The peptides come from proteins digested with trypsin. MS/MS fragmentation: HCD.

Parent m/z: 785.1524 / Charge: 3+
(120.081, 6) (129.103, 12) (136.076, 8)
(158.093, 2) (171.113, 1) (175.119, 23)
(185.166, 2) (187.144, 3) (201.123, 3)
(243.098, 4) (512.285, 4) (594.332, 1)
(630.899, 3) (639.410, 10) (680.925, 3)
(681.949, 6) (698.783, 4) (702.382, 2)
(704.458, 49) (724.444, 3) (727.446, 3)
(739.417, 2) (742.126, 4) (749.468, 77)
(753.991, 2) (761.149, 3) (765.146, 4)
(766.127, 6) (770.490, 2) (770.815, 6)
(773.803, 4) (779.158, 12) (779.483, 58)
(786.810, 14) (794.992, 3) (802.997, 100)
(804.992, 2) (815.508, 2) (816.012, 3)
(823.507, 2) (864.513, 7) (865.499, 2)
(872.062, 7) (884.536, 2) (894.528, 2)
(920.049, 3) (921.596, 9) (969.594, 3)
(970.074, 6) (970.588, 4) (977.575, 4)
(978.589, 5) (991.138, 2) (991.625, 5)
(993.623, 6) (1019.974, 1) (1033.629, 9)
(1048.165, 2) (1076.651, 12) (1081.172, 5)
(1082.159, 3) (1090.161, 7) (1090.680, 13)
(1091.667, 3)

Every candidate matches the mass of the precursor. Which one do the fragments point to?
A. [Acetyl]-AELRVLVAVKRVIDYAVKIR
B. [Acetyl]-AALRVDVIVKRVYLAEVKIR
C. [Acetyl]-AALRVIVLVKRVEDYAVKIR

(A)
Tally of matched b and y ions: 21 for A, 6 for B and 9 for C.

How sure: very high
Peak labels: Y immonium = 136.076; y1-NH3 = 158.093; VA internal = 171.113; y1 = 175.119; b2 = 243.098; b4 = 512.285; b5-NH3 = 594.332; b11-NH3++ = 630.899; b11++ = 639.410; y11++ = 680.925; y18+++ = 704.458; b6 = 724.444; y6 = 749.468; parent-H2O+++ = 779.158; parent-NH3+++ = 779.483; b14++ = 802.997; y14++ = 815.508; b7 = 823.507; y15++ = 872.062; b15++ = 884.536; b8 = 894.528; b16++ = 920.049; y16++ = 921.596; b17++ = 969.594; y8 = 977.575; y17-NH3++ = 991.138; b9 = 993.623; b18++ = 1033.629; y9 = 1076.651; b19-H2O++ = 1081.172; b19++ = 1090.161